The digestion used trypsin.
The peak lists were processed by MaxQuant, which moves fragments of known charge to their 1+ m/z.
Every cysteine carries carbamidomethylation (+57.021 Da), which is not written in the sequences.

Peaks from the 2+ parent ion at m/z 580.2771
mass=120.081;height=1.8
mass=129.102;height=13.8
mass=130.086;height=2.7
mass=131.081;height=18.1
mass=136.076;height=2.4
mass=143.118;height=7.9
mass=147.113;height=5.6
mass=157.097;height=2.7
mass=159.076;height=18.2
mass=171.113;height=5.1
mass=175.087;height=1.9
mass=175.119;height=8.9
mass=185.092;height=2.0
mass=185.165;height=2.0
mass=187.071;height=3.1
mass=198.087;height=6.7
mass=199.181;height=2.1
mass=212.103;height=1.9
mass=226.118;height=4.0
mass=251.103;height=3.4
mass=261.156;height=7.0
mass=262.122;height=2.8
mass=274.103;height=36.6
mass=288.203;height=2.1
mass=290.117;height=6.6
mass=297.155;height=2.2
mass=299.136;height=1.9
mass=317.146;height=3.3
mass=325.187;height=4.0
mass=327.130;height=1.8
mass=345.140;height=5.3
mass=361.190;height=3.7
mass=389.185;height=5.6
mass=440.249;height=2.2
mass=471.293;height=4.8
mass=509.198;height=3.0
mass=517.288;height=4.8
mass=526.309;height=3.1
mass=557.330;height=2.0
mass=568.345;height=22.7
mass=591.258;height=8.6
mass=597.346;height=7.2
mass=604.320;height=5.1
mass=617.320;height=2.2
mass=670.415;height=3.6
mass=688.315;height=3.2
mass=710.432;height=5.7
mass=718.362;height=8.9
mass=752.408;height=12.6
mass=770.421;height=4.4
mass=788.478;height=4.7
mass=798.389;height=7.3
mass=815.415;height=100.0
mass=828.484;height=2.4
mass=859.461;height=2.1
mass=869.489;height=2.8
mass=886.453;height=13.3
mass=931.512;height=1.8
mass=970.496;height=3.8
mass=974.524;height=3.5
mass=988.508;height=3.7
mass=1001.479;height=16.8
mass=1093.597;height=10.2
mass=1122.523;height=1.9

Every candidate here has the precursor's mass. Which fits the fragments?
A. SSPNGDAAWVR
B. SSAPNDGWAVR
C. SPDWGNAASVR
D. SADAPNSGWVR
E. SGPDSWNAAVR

SADAPNSGWVR, option D.

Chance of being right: 0.99
Peak labels:
  131.081 a2
  159.076 b2
  175.119 y1
  187.071 int. AD
  212.103 int. PN
  274.103 b3
  299.136 int. PNS
  317.146 a4
  327.130 b4-18
  345.140 b4
  517.288 y4
  604.320 y5
  718.362 y6
  798.389 y7-17
  815.415 y7
  886.453 y8
  1001.479 y9